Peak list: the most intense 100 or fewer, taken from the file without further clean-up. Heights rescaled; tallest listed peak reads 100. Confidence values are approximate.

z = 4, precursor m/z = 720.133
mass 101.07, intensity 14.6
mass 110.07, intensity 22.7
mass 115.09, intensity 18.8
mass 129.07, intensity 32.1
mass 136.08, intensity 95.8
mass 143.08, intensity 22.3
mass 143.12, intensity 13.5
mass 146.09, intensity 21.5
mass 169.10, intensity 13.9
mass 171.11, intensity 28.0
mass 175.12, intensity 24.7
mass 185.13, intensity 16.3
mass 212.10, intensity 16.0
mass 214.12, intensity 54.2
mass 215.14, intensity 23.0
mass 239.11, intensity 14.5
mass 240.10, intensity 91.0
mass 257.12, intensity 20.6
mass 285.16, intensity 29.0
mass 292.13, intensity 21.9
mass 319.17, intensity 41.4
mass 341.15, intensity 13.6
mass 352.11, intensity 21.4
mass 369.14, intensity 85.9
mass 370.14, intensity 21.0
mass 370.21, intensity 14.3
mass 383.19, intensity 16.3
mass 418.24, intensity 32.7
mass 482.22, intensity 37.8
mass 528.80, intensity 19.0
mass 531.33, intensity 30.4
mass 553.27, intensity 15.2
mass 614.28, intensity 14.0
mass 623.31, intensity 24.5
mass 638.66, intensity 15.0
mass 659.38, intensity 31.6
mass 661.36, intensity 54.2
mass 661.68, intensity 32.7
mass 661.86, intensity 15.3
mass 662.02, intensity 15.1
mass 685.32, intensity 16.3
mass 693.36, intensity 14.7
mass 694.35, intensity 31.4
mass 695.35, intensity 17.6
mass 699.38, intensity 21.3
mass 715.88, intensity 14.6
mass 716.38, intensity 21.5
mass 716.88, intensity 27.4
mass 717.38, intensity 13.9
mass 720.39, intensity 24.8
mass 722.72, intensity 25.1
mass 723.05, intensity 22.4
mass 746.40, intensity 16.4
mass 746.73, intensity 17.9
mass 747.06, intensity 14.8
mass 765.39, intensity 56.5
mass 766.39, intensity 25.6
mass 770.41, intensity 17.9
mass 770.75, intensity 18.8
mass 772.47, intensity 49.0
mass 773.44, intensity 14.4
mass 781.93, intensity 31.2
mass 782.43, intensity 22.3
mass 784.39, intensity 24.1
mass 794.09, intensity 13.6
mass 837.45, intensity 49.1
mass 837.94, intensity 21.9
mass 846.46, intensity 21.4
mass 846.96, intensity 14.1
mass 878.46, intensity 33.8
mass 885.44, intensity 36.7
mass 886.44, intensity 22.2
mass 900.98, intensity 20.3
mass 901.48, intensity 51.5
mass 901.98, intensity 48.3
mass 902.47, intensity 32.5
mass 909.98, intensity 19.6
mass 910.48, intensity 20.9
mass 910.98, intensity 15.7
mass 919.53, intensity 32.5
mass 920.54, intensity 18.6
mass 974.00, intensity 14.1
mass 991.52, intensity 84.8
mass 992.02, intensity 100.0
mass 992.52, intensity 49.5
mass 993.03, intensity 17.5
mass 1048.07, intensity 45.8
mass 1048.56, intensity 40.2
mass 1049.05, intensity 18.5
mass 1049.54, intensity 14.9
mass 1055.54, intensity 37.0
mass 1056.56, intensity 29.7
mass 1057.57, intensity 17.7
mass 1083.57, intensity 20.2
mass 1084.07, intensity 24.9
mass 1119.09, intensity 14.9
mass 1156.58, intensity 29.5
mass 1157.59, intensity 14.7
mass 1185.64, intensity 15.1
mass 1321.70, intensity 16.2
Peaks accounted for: a(1) at 101.07, imm. H at 110.07, internal-AA-28 at 115.09, imm. Y at 136.08, internal-AA at 143.08, y(1) at 175.12, internal-LA at 185.13, internal-AAA at 214.12, b(2)-18 at 239.11, b(2)-17 at 240.10, b(2) at 257.12, internal-AAAA at 285.16, internal-YQ at 292.13, y(3) at 319.17, b(3)-17 at 369.14, b(3)-17 13C at 370.14, internal-QQL at 370.21, y(4) at 418.24, b(4)-17 at 482.22, y(9)^2+ at 528.80, y(5) at 531.33, b(5)-17 at 553.27, b(6)-18 at 623.31, y(6) at 659.38, y(11)^2+ at 661.36, y(11)^2+ 13C at 661.86, b(7)-18 at 694.35, b(7)-18 13C at 695.35, precursor-17^4+ at 715.88, y(12)-18^2+ at 716.38, y(12)-17^2+ at 716.88, y(12)-17^2+ 13C at 717.38, y(18)^3+ at 722.72, y(18)^3+ 13C at 723.05, y(19)^3+ at 746.40, y(19)^3+ 13C at 746.73, y(19)^3+ 13C2 at 747.06, b(8)-18 at 765.39, b(8)-18 13C at 766.39, y(7) at 772.47, y(13)^2+ at 781.93, y(13)^2+ 13C at 782.43, y(14)-17^2+ at 837.45, b(9)-18 at 878.46, y(15)-18^2+ at 900.98, y(15)-17^2+ at 901.48, y(15)-17^2+ 13C at 901.98, b(16)-18^2+ at 902.47, y(15)^2+ at 909.98, y(15)^2+ 13C at 910.48, y(15)^2+ 13C2 at 910.98, y(8) at 919.53, y(8) 13C at 920.54, y(16)^2+ at 991.52, y(16)^2+ 13C at 992.02, y(16)^2+ 13C2 at 992.52, y(16)^2+ 13C3 at 993.03, y(17)^2+ at 1048.07, y(18)^2+ at 1083.57, y(18)^2+ 13C at 1084.07, y(19)^2+ at 1119.09, y(11) at 1321.70
Ranked matches:
1) QQELAAAALYQQLQHQHFLQLVGSR, 0.99
Calculated mass: 2876.5046 Da | Intensity explained: 72% | Bond coverage: 16 of 24 | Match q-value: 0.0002 | Taxon: Mus musculus | Order not fixed by the main ion series: E3-A6, L13-Q14, H15-Q16, G23-S24

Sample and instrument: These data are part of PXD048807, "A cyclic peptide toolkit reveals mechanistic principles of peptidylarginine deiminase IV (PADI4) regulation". Biological source: Mus musculus. The sample: strain: E14 mouse embryonic stem cells; material: cell lysate; genotype: stable expression of human PADI4; extract: cyclic peptide pull-down. Proteolysis was carried out with trypsin. Instrument: Q Exactive, HCD.